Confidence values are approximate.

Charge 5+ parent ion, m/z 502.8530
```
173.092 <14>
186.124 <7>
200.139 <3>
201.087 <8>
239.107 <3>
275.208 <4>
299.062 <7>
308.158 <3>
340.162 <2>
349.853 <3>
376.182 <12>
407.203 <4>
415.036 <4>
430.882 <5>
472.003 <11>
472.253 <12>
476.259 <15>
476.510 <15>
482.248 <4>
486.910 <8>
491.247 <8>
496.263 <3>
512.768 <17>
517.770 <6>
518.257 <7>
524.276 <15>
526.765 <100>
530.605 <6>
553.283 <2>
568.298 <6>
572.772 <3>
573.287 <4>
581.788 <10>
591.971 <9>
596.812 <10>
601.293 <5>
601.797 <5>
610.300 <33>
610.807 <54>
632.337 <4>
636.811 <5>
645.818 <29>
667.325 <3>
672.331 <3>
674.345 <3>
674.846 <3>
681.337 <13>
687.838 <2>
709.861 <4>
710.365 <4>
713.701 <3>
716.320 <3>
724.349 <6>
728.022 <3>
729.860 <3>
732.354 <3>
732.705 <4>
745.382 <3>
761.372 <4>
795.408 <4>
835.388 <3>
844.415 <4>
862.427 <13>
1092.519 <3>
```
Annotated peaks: y4 at 376.182; y6 at 632.337; y7 at 761.372; y8 at 862.427; y10²⁺ at 524.276; y10³⁺ at 349.853; y11²⁺ at 581.788; y12²⁺ at 610.300; y12³⁺ at 407.203; y13²⁺ at 645.818; y13³⁺ at 430.882; y14²⁺ at 681.337; y15²⁺ at 729.860; y15³⁺ at 486.910; y25³⁺ at 728.022; b2 at 200.139; b12²⁺ at 491.247; b13²⁺ at 526.765; b15²⁺ at 610.807; b17²⁺ at 674.846; b18²⁺ at 732.354; y6-NH3²⁺ at 308.158; y8-H2O at 844.415; y12-H2O²⁺ at 601.293; y13-H2O²⁺ at 636.811; y14-H2O²⁺ at 672.331; b13-NH3²⁺ at 518.257; internal AE-CO at 173.092; internal GK at 186.124; internal AE at 201.087; y12-H2O²⁺+i at 601.797
Rank 1: KAEGGGGGGRPGAPAAGDGKTEQKGGDK (prob. 90%)
Formula: C101H168N36O39
Calculated monoisotopic mass: 2509.2269 Da
Matched intensity: 68%
Bond coverage: 13 of 27
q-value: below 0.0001
Protein: Heterogeneous nuclear ribonucleoprotein U (HNRNPU, Q00839)
Location: 215-242
Species: Homo sapiens

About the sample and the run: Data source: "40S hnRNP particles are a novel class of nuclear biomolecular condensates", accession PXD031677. The sample was taken from Homo sapiens. Cleavage enzyme: trypsin.